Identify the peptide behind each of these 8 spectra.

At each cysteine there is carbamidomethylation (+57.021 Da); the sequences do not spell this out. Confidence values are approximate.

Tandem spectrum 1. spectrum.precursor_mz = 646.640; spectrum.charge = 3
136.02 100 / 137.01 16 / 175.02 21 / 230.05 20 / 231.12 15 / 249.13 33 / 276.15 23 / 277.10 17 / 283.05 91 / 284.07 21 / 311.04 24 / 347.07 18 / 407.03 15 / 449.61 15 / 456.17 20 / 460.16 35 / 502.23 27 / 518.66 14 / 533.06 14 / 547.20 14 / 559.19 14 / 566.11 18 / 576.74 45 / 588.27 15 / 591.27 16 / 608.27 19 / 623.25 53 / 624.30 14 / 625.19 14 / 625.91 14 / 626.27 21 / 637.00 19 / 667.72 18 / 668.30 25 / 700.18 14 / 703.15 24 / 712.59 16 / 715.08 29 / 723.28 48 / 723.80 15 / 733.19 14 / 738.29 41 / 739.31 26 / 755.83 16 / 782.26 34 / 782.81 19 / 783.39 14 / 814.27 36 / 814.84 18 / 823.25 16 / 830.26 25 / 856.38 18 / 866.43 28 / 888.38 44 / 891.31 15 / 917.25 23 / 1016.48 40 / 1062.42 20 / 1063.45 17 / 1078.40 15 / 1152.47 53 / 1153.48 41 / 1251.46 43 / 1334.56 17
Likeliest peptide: YFTQM[+15.9949]VGNDKDYLATR
Confidence: 99%
Cleavages seen: 12 of 15; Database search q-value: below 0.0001
Ions assigned: 136.02 -> Imm-Y, 283.05 -> a2, 1152.47 -> y10, 623.25 -> y5, 576.74 -> y10^2, 888.38 -> y15^2, 1251.46 -> y11, 738.29 -> y6, 1153.48 -> y10 M+1, 814.27 -> y14^2, 460.16 -> y4, 866.43 -> y7, 739.31 -> y6 M+1, 311.04 -> b2, 276.15 -> y2, 626.27 -> y11^2, 175.02 -> y1, 347.07 -> y3, 823.25 -> b14-NH3^2 or b14-H2O^2, 1078.40 -> y9-NH3, 700.18 -> y12^2, 624.30 -> y5 M+1

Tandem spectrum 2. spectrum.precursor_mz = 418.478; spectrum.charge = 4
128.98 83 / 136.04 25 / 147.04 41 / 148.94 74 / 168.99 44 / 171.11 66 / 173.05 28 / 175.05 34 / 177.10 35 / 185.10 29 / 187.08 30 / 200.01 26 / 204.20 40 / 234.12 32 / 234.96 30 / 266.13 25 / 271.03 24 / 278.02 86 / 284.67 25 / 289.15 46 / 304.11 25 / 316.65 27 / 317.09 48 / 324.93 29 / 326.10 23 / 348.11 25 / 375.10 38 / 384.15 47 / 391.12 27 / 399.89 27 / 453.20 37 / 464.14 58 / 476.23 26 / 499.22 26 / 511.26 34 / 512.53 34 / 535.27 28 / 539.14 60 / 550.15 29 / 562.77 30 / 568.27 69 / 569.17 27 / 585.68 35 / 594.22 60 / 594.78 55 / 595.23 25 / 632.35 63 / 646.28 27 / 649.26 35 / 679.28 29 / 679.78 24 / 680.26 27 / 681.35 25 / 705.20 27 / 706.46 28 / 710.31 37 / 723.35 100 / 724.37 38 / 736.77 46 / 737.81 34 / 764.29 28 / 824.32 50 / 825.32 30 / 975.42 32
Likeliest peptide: VVDGLGRPIDGKGEMK
Confidence: 99%
Cleavages seen: 9 of 15; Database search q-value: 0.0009
Ions assigned: 278.02 -> y2, 128.98 -> y1-H2O, 171.11 -> a2, 594.22 -> y11^2, 464.14 -> y4, 736.77 -> y14^2, 147.04 -> y1, 204.20 -> y3^2, 649.26 -> y6, 764.29 -> y7, 679.78 -> y13^2

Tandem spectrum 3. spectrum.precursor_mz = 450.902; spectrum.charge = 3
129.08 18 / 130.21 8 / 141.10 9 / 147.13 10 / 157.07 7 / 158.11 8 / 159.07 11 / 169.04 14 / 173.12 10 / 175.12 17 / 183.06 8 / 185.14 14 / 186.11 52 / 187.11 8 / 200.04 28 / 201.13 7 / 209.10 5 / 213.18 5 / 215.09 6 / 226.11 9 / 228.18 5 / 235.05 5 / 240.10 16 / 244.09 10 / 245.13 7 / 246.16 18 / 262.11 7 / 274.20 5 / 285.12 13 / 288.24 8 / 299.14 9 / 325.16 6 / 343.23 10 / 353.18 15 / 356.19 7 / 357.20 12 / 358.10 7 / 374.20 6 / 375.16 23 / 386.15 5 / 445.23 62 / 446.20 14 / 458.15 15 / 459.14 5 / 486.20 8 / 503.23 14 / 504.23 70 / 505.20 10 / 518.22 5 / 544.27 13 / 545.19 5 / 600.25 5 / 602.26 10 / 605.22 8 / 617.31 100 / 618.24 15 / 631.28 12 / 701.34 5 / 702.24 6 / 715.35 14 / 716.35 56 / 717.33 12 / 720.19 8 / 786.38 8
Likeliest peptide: DKVDFDSVAQVK
Confidence: 99%
Cleavages seen: 10 of 11; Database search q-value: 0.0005
Ions assigned: 445.23 -> y4, 246.16 -> y2, 129.08 -> y1-H2O, 458.15 -> b4, 446.20 -> y4 M+1, 544.27 -> y5, 357.20 -> y3-NH3, 631.28 -> y6, 147.13 -> y1, 343.23 -> b3, 244.09 -> b2, 226.11 -> b2-H2O, 720.19 -> b6, 605.22 -> b5, 356.19 -> y3-H2O, 374.20 -> y3, 325.16 -> b3-H2O, 702.24 -> b6-H2O, 459.14 -> b4 M+1, 228.18 -> y2-H2O

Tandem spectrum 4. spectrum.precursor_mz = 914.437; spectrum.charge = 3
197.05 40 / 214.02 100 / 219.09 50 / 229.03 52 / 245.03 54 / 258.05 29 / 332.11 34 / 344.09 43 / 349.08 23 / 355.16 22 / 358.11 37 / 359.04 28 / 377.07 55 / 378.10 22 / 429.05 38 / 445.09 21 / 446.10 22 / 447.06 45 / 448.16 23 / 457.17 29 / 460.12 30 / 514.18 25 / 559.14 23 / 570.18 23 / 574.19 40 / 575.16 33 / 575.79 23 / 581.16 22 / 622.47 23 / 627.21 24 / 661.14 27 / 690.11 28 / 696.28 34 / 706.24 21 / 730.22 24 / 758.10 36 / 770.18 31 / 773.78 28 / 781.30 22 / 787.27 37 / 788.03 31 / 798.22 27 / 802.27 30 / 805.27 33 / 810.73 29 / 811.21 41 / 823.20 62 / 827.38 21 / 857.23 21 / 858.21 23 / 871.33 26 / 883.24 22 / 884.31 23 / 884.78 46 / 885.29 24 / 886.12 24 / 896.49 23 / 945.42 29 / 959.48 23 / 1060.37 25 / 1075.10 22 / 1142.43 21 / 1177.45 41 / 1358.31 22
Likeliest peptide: VNYAGSSGSPTGVNTNNFAIDEVVEIS
Confidence: 90%
Cleavages seen: 8 of 26; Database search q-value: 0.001
Ions assigned: 214.02 -> b2, 823.20 -> b9, 377.07 -> b3, 219.09 -> y2, 884.78 -> b18^2, 447.06 -> y4, 811.21 -> b17^2, 1177.45 -> b13, 574.19 -> b6-H2O, 805.27 -> b9-H2O, 661.14 -> b7-H2O, 1060.37 -> b12-H2O, 885.29 -> y8-H2O, 349.08 -> a3

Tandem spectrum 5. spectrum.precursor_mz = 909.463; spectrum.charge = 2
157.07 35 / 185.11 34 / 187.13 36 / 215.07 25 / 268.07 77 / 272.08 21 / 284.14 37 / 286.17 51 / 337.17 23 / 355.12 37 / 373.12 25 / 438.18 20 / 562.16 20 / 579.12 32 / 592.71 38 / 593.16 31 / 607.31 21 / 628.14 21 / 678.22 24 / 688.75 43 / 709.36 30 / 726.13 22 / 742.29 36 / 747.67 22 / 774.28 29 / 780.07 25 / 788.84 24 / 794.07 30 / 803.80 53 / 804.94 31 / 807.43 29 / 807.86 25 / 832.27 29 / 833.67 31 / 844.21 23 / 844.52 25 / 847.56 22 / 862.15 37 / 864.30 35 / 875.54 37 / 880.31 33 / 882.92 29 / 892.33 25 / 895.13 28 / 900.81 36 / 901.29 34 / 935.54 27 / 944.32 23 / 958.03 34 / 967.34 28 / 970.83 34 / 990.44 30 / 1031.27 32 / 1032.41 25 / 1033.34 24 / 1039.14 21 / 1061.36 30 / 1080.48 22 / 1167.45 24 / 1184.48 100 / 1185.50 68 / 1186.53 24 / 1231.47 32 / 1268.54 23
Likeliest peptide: AITISTSISTTYM[+15.9949]VEGK
Confidence: 90%
Cleavages seen: 7 of 16; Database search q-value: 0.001
Ions assigned: 268.07 -> b3-H2O, 286.17 -> b3, 742.29 -> y6, 900.81 -> p-H2O^2, 157.07 -> a2, 185.11 -> b2, 1031.27 -> y9, 579.12 -> y5, 1231.47 -> y11, 1032.41 -> y9 M+1, 944.32 -> y8, 562.16 -> y5-NH3

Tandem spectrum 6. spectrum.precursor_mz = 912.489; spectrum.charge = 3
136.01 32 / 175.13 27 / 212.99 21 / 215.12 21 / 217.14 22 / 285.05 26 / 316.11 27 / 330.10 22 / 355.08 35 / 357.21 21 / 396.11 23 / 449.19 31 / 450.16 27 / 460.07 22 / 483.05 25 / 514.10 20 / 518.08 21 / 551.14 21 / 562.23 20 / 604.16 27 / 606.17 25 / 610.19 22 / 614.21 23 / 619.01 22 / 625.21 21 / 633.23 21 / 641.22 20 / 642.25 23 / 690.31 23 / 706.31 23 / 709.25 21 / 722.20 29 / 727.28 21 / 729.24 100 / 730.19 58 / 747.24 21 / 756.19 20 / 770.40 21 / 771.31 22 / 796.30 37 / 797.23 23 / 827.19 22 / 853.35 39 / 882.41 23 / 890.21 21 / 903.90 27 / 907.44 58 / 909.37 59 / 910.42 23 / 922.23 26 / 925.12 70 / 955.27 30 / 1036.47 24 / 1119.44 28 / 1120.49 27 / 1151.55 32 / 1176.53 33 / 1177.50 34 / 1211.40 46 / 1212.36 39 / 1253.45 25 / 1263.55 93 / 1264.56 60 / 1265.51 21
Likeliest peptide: QLILTTPDLSNYISGPILYDETIR
Confidence: 99%
Cleavages seen: 11 of 23; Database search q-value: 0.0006
Ions assigned: 1263.55 -> y11, 1264.56 -> y11 M+1, 909.37 -> y7, 796.30 -> y6, 355.08 -> b3, 1176.53 -> y10, 136.01 -> Imm-Y, 1119.44 -> y9, 175.13 -> y1, 910.42 -> y7 M+1, 882.41 -> b8, 797.23 -> y6 M+1, 771.31 -> b14-H2O^2, 633.23 -> y5, 518.08 -> y4, 770.40 -> y13^2

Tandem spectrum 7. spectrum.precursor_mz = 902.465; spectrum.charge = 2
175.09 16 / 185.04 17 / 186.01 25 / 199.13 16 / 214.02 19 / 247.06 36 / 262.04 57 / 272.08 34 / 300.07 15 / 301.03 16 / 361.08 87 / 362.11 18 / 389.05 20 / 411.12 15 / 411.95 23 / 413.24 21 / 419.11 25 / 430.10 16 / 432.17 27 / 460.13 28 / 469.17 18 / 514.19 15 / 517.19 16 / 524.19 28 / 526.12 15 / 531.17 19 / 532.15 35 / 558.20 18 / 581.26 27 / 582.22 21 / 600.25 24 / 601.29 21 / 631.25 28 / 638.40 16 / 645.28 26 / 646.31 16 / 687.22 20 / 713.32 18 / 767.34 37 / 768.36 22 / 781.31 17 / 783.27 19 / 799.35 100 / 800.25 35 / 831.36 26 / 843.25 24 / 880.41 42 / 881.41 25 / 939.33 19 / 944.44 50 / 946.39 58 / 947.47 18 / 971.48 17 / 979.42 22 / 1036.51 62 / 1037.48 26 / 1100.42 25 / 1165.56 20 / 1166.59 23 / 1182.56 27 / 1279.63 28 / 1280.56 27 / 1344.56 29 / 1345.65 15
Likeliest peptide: GFGAQNEGVLWLLM[+15.9949]PR
Confidence: 99%
Cleavages seen: 9 of 15; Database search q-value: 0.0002
Ions assigned: 262.04 -> b3, 944.44 -> y7, 532.15 -> y4, 272.08 -> y2, 645.28 -> y5, 831.36 -> y6, 419.11 -> y3, 1100.42 -> y9, 843.25 -> b9-NH3, 687.22 -> b7-NH3, 558.20 -> b6-NH3, 175.09 -> y1, 514.19 -> y4-H2O

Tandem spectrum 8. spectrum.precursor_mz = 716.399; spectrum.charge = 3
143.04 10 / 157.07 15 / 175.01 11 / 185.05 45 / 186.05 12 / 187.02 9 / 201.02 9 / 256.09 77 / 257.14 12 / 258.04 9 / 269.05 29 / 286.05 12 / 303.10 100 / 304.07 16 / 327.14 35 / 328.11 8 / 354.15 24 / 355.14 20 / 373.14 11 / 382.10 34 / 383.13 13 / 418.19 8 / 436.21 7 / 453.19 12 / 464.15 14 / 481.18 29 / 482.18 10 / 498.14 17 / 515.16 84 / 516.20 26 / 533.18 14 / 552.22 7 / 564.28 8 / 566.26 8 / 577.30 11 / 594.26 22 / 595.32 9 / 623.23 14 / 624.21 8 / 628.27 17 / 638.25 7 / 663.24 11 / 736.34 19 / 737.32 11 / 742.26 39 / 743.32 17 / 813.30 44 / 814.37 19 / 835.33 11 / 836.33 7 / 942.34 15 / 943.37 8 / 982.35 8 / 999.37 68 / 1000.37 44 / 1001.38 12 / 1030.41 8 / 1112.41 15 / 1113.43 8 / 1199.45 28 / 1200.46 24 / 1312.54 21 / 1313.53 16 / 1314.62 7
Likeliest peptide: LAAVPGNIVLSLGEANLPDQR
Confidence: 99%
Cleavages seen: 16 of 20; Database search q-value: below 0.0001
Ions assigned: 303.10 -> y2, 515.16 -> y4, 256.09 -> b3, 999.37 -> y9, 185.05 -> b2, 1000.37 -> y9 M+1, 813.30 -> y7, 742.26 -> y6, 327.14 -> a4, 481.18 -> a6, 1199.45 -> y11, 516.20 -> y4 M+1, 1200.46 -> y11 M+1, 594.26 -> b13-H2O^2, 1312.54 -> y12, 736.34 -> b8, 814.37 -> y7 M+1, 498.14 -> y4-NH3, 628.27 -> y5, 743.32 -> y6 M+1, 1313.53 -> y12 M+1, 157.07 -> a2, 1112.41 -> y10, 942.34 -> y8, 623.23 -> b7, 286.05 -> y2-NH3, 835.33 -> b9, 175.01 -> y1, 737.32 -> b8 M+1, 943.37 -> y8 M+1, 982.35 -> y9-NH3, 418.19 -> y3, 1113.43 -> y10 M+1, 836.33 -> b9 M+1

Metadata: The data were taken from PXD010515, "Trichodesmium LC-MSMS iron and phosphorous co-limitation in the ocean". The sample was prepared from Trichodesmium erythraeum IMS101. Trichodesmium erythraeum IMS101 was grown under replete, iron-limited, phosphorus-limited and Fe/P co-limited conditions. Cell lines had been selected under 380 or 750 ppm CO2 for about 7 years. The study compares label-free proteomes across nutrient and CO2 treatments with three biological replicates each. Digestion was done with trypsin. Data acquired on Orbitrap Fusion. Expect fragment mass errors of up to 0.5 m/z.